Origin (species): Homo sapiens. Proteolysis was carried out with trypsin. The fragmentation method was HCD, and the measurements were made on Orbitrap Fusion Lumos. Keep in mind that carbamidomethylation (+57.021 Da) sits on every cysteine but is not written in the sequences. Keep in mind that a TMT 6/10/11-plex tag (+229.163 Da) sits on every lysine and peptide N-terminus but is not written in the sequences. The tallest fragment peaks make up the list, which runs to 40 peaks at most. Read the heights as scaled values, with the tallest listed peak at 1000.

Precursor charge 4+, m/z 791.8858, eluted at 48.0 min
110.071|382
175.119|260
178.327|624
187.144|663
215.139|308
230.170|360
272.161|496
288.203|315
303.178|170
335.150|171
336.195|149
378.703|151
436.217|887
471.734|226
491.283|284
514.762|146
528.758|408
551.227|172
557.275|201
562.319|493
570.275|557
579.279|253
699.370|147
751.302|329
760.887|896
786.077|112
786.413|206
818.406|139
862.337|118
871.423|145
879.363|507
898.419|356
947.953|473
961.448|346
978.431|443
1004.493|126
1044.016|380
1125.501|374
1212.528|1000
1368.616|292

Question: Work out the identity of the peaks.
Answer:
  760.89 y12(2+)
  436.22 b6(2+)
  187.14 internal-TI-28
  570.28 b9-18(2+)
  562.32 b3
  947.95 y15(2+)
  528.76 b8(2+)
  110.07 imm H
  230.17 whole tag
  898.42 y14(2+)
  961.45 y9
  215.14 internal-TI
  491.28 b2
  175.12 y1
  579.28 b9(2+)
  471.73 b7(2+)
  303.18 y2
  378.70 b5(2+)
  699.37 b4
  871.42 b6
  818.41 y13(2+)
  1004.49 y16(2+)

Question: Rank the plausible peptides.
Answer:
#1 FNAHGDANTIVCN(deam)SKDGGAWGTEQR (prob. 99%)

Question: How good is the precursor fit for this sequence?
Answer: The calculated m/z comes out at 791.8860, for an error of -0.2 ppm.

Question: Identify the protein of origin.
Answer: Galectin-1 (LGALS1, P09382), residues 50 to 74.

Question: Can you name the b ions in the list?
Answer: b2, b3, b4, b5, b6, b7, b8 and b9.

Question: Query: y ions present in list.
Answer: y1, y2, y9, y12, y13, y14, y15 and y16.